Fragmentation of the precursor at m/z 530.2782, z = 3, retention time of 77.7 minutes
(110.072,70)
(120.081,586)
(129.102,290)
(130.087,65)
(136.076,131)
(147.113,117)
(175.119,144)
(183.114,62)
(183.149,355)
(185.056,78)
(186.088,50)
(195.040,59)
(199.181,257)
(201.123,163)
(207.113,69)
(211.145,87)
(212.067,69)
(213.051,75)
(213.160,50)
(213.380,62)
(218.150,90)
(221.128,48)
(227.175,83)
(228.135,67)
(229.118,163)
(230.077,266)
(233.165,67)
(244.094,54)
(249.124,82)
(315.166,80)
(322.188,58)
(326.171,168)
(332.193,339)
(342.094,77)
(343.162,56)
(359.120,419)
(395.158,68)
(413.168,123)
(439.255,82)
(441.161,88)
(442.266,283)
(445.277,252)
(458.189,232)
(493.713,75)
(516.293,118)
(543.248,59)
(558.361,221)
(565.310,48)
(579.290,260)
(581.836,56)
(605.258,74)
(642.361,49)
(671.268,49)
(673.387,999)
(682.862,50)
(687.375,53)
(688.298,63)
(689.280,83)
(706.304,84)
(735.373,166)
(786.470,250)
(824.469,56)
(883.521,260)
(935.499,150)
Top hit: DNEVFTPIDLINAK
Confidence in the match: 0.99
Chemical formula: C71H113N17O24; Precursor mass error: -1.0 ppm; Order taken from the database: D1-N2
Peak labels: 147.113 -> y1, 218.150 -> y2, 332.193 -> y3, 445.277 -> y4, 558.361 -> y5, 673.387 -> y6, 786.470 -> y7, 883.521 -> y8, 442.266 -> y8^2, 230.077 -> b2, 359.120 -> b3, 458.189 -> b4, 605.258 -> b5, 706.304 -> b6, 129.102 -> y1-18, 130.087 -> y1-17, 201.123 -> y2-17, 315.166 -> y3-17, 212.067 -> b2-18, 213.051 -> b2-17, 342.094 -> b3-17, 441.161 -> b4-17, 688.298 -> b6-18, 689.280 -> b6-17, 183.149 -> int. PI-28, 186.088 -> int. NA, 199.181 -> int. LI-28, 211.145 -> int. PI, 221.128 -> int. FT-28, 227.175 -> int. LI, 228.135 -> int. IN, 229.118 -> int. EV, 244.094 -> int. NE, 249.124 -> int. FT, 326.171 -> int. PID, 343.162 -> int. NEV, 439.255 -> int. PIDL, 120.081 -> F immonium

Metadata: Organism of origin: Maribacter sp. MAR_2009_72. Experimental condition: strain: MAR_2009_72 (DSM 29384); material: cells; medium: HaHa_100V with 0.3 g/L casamino acids; treatment: galactose; dose: 2 g/L; time: harvest at OD600 0.25. Digestion was done with trypsin. Instrument used: Q Exactive HF. Fragmentation used: HCD.